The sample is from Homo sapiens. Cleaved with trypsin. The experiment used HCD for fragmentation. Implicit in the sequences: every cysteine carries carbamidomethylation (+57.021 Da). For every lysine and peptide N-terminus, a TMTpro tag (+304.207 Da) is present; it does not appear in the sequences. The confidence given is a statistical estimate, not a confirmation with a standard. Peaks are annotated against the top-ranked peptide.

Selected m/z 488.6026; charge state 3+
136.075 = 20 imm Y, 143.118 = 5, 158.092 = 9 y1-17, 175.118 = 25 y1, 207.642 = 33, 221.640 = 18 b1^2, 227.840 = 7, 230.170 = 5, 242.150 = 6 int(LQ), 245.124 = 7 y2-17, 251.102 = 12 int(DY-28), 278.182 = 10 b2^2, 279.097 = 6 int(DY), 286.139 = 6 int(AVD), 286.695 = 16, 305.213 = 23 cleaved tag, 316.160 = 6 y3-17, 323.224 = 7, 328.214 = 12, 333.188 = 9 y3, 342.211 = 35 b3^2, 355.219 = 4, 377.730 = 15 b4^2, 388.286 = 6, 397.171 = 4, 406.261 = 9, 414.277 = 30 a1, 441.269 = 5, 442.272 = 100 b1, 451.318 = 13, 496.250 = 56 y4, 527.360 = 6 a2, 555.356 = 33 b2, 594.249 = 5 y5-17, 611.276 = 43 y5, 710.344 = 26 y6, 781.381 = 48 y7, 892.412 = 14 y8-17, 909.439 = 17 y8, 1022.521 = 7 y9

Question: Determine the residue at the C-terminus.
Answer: R (arginine).

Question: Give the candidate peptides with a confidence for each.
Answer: HLQAVDYASR [99%]

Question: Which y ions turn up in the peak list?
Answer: y1, y3, y4, y5, y6, y7, y8 and y9.

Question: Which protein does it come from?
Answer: Synaptic vesicle glycoprotein 2A (SV2A, Q7L0J3), residues 474 to 483.

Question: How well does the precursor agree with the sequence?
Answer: Expected m/z 488.6024; deviation +0.4 ppm.

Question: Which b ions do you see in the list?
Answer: b1, b2, b3 and b4.